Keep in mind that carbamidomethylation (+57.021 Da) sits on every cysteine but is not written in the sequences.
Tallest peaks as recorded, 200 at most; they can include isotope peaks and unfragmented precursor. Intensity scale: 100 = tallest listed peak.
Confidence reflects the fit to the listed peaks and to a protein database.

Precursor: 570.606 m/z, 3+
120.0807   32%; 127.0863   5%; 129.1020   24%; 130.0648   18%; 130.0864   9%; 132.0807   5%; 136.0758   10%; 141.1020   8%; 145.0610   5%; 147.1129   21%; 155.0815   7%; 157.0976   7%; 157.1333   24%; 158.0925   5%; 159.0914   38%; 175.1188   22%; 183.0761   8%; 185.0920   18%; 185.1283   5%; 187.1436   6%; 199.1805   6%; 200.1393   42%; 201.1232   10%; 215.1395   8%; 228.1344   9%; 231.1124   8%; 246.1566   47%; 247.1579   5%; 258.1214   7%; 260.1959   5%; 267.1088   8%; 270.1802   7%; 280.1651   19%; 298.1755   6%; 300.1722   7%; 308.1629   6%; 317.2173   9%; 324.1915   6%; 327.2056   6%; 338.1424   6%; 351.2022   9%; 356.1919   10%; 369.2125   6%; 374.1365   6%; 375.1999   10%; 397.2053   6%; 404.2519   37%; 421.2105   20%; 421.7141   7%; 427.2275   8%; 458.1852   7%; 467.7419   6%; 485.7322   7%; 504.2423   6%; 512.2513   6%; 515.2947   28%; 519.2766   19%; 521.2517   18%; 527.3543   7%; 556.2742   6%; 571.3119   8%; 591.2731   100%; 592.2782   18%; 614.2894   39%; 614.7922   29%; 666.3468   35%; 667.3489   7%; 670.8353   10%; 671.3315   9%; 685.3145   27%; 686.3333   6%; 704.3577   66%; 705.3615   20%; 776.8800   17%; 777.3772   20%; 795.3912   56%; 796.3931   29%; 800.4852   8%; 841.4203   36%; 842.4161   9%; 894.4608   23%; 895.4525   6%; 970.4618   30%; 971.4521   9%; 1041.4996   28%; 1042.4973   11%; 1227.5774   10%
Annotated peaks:
147.1129	y1 +K
260.1959	y2 +I
317.2173	y3 +G
404.2519	y4 +S
519.2766	y5 +D
666.3468	y6 +F
795.3912	y7 +E
894.4608	y8 +V
228.1344	b2 +NI
356.1919	b3 +Q
427.2275	b4 +A
556.2742	b5 +E
685.3145	b6 +E
129.1020	y1-H2O
130.0864	y1-NH3
777.3772	y7-H2O
504.2423	y9-H2O^2
200.1393	a2
458.1852	QAEE internal
120.0807	imm(F)
667.3489	y6 13C
796.3931	y7 13C
Assignment: NIQAEEMVEFDSGIK
Confidence: 99%
Competing matches: none close
Mods: none
Molecular formula: C73H116N18O27S
Calculated monoisotopic mass: 1708.7978 Da
Source protein: ATP synthase subunit alpha, mitochondrial (atp-1, Q9XXK1)
Protein positions: 74-88
Species: Caenorhabditis elegans
Residues the ladder does not order: N1-I2

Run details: Source species: Caenorhabditis elegans. Young adult worms sonicated in PTS buffer; biotinylated proteins enriched on streptavidin agarose; reduced, alkylated, trypsin digested, detergent removed, C18 desalted. Conditions of this sample: material: whole animals, neuronal proteins labelled by TurboID; genotype: pan-neuronal pkc-1(A160E) gain of function; pan-neuronal TurboID; time: young adult; extract: streptavidin-enriched proteins, total peptides. The protease used was trypsin. These are HCD spectra acquired on Q Exactive HF.